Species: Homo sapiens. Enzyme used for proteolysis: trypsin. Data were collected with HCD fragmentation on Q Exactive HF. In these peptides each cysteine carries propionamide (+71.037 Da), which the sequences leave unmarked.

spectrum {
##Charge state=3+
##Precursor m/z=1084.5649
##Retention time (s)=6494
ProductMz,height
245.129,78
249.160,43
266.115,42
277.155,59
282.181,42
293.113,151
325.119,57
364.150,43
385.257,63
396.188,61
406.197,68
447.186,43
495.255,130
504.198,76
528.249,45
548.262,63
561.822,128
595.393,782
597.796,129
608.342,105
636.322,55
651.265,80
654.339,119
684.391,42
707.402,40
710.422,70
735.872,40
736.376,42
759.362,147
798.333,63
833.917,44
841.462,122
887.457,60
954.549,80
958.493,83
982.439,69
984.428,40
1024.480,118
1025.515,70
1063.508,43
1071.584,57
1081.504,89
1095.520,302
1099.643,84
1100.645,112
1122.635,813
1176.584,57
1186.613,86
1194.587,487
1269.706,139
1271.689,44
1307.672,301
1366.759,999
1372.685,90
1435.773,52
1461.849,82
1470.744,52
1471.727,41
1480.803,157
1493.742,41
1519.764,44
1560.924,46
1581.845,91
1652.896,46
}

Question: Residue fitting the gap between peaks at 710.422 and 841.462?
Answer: The gap comes to 131.040. The residue that fits is methionine (M), residue mass 131.040.

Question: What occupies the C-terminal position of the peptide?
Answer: Residue: arginine (R).

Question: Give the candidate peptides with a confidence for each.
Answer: LPFMFTTGEAVLYEATNPFPAIMDPLPLR
Chance of being right: 99%

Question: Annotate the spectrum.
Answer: 245.129 is internal PF | 249.160 is internal LY-CO | 277.155 is internal LY | 282.181 is internal PAI | 293.113 is internal YE | 364.150 is internal YEA | 385.257 is y3 | 406.197 is internal LYE | 528.249 is internal PAIMD | 561.822 is y10++ | 595.393 is y5 | 636.322 is b5 | 710.422 is y6 | 841.462 is y7 | 954.549 is y8 | 1024.480 is b9 | 1095.520 is b10 | 1122.635 is y10 | 1176.584 is b11-H2O | 1194.587 is b11 | 1269.706 is y11 | 1307.672 is b12 | 1366.759 is y12 | 1470.744 is b13 | 1480.803 is y13 | 1581.845 is y14 | 1652.896 is y15

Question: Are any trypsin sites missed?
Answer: It has none.

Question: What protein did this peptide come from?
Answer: Aryl hydrocarbon receptor (AHR, P35869), residues 402 to 430.

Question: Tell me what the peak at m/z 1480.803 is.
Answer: m/z 1480.803 is labelled y13, which refers to the last 13 residues (NPFPAIMDPLPLR), charge 1+.